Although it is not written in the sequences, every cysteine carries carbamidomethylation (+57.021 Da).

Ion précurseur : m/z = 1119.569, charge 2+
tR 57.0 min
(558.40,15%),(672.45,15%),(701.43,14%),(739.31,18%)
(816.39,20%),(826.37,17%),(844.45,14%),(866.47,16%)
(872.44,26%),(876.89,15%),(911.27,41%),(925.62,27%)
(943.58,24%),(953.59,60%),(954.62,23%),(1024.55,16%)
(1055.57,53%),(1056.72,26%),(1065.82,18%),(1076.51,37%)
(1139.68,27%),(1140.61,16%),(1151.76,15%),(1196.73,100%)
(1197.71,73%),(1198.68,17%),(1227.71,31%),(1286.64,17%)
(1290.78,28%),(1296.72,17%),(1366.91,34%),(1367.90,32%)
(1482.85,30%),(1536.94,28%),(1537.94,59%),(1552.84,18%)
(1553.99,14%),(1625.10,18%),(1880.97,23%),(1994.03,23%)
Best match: VVTADEAADAVGWSGHDVVLVK 90%
Modifications: none
Theoretical neutral mass: 2237.1328 Da
Intensity explained: 51%
Backbone bonds with an ion: 9 of 21
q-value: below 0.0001
Organism: Cutibacterium granulosum
Measured neutral mass: 2237.123 Da
Stretches of unproven order: V1-D5, E6-A7, A8-D9, G15-H16, D17-K22
Assigned peaks:
ion	m/z
y6	672.45
y8	866.47
y9	953.59
y10	1139.68
y11	1196.73
y13	1366.91
y15	1552.84
y17++	876.89
b9	872.44
b10	943.58
b8-H2O	739.31
b11-H2O	1024.55
a9	844.45
y18-H2O++ or b10-H2O	925.62
y9 13C	954.62
y10 13C	1140.61
y11 13C	1197.71
y13 13C	1367.90
y15 13C	1553.99

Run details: Taxonomy: Cutibacterium granulosum DSM 20700. The protein sample was treated with trypsin for digestion. The fragmentation method was CID, and the measurements were made on Orbitrap Fusion Lumos. The fragment scans are low resolution (about ±0.5 m/z).